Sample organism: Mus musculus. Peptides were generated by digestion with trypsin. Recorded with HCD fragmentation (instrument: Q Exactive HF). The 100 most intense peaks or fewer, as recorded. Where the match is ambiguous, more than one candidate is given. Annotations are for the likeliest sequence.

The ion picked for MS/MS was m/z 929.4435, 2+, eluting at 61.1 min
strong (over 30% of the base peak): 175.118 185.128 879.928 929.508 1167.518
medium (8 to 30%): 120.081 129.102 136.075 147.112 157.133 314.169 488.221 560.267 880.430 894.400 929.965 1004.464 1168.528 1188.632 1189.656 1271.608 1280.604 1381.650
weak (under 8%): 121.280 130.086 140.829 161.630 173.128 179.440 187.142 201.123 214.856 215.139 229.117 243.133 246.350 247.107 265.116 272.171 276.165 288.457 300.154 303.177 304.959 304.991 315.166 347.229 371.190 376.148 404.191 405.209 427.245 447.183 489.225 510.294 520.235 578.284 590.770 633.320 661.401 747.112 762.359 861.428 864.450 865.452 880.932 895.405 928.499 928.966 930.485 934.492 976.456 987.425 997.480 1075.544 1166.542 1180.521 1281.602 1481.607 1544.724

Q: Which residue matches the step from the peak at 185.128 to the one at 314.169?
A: Difference 129.041, in line with glutamate (E) (residue mass 129.043).

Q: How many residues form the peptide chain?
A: Peptide length = 15 residues.

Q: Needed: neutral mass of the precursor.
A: (m/z − 1.00728) × 2 = 1856.872 Da.

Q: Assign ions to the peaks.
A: [(175.118, "y1"), (276.165, "y2"), (405.209, "y3"), (520.235, "y4"), (633.320, "y5"), (762.359, "y6"), (1004.464, "y8"), (1167.518, "y9"), (1280.604, "y10"), (1381.650, "y11"), (1544.724, "y12"), (185.128, "b2"), (314.169, "b3"), (578.284, "b5"), (987.425, "y8-NH3"), (560.267, "b5-H2O"), (157.133, "a2"), (187.142, "int TI-CO"), (201.123, "int LN[Deamidated]-CO"), (215.139, "int TI"), (229.117, "int LN[Deamidated]"), (243.133, "int LE"), (247.107, "int YT-H2O"), (265.116, "int YT"), (371.190, "int QEL"), (136.075, "imm Y"), (1168.528, "y9 iso1"), (1281.602, "y10 iso1")]

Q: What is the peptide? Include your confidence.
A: ALEYTIYNQELN[Deamidated]ETR
Assignment confidence: 99%
Next best: none in contention

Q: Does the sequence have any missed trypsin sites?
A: Count: 0.

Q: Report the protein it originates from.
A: Structural maintenance of chromosomes protein 3 (Smc3, Q9CW03), residues 222 to 236.